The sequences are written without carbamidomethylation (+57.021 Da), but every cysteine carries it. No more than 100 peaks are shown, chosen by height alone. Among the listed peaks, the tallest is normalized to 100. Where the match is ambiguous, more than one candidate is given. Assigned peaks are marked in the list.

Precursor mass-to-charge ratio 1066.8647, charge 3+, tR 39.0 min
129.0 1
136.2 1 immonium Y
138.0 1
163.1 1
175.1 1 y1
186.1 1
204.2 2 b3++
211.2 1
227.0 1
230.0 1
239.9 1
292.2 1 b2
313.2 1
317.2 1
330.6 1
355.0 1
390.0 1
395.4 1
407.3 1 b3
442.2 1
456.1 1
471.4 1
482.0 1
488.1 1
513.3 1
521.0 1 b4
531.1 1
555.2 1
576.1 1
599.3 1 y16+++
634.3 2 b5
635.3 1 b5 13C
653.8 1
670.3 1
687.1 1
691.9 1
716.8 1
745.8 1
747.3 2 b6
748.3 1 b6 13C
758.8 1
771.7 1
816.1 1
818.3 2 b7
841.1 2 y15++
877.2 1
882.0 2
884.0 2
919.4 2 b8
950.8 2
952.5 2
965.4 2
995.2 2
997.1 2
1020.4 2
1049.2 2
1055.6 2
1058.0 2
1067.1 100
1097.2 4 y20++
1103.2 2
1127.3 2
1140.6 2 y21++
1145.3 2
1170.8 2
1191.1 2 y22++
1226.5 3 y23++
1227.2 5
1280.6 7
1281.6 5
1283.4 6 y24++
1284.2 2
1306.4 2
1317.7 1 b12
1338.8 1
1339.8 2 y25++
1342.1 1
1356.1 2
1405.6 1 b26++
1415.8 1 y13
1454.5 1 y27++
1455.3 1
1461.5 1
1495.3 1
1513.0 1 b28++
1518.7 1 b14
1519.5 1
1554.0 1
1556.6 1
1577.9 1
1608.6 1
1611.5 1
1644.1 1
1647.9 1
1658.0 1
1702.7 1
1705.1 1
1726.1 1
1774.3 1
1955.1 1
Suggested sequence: YKDNIIATSPVDSNHQQATLLSHTSSSQR (confidence 0.99)
Formula: C134H216N42O49; Calculated mass: 3197.5701 Da; Matched intensity: 17%; Bond coverage: 14 of 28; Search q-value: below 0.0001; Protein match: Astrotactin-1 (Astn1, Q61137); Position in protein: 301-329; Stretches of unproven order: Y1-K2, P10-D12, H15-Q16, Q17-S26, S27-Q28

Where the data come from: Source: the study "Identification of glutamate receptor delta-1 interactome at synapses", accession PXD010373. The sample analysed here came from Mus musculus. The study maps proteins that bind the glutamate receptor delta-1 (GluD1) at developing synapses, to explain how it organises inhibitory synapses. GluD1 was immunoprecipitated from synaptic membrane fractions of postnatal day 15 mouse brains in three independent replicates, each compared with a control pull-down using total rabbit IgG. Recorded for this sample: strain: Swiss; material: brain synaptic membrane fraction; time: postnatal day 15; extract: immunoprecipitation, on-bead tryptic digest. The proteins underwent trypsin digestion. Setup: Orbitrap Fusion Lumos, HCD. Fragment masses are of low resolution, good to about 0.5 m/z.